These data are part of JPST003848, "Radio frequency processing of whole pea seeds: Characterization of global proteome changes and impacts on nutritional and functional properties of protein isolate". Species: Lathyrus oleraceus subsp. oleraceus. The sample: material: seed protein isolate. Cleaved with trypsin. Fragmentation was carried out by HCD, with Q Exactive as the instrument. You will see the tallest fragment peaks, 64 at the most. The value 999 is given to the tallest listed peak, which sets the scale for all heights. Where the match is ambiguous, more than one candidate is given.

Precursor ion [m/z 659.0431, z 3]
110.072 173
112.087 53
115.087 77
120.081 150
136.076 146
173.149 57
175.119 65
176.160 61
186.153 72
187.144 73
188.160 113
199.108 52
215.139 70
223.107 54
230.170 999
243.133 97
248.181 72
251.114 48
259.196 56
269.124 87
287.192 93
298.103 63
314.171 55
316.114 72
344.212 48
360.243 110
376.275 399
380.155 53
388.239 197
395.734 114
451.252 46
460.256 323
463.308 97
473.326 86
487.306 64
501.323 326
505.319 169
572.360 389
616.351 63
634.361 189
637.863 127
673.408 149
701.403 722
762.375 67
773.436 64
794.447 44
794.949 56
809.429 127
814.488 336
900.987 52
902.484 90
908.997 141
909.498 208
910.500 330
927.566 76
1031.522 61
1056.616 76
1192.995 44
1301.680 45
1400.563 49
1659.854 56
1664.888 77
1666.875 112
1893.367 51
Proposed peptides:
1) (tmt)-GTLAELLEEREEK(tmt) - firm, 99%
Mods: a TMT 6/10/11-plex tag on the N-terminus and a TMT 6/10/11-plex tag on K13
Calculated monoisotopic mass: 1974.1039 Da
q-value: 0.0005
Protein: Tubulin-specific chaperone A (KIW84_020286, A0A9D4Y4N1)
Location: 169-181
Order not fixed by the main ion series: none
Labelled peaks: R-NH3 immonium 112.087, int. TL-CO 187.144, int. TL 215.139, tag ion 230.170, int. EL 243.133, a1 259.196, b1 287.192, int. LAE 314.171, a2 360.243, y1 376.275, b2 388.239, y4++ 395.734, y5-H2O++ 451.252, y5++ 460.256, a3 473.326, y2-H2O 487.306, b3 501.323, y2 505.319, b4 572.360, y3-H2O 616.351, y3 634.361, y8++ 637.863, a5 673.408, b5 701.403, y4-NH3 773.436, y11++ 794.447, y11++ iso1 794.949, b6 814.488, y5-NH3 902.484, b7 927.566, y6-NH3 1031.522, b8 1056.616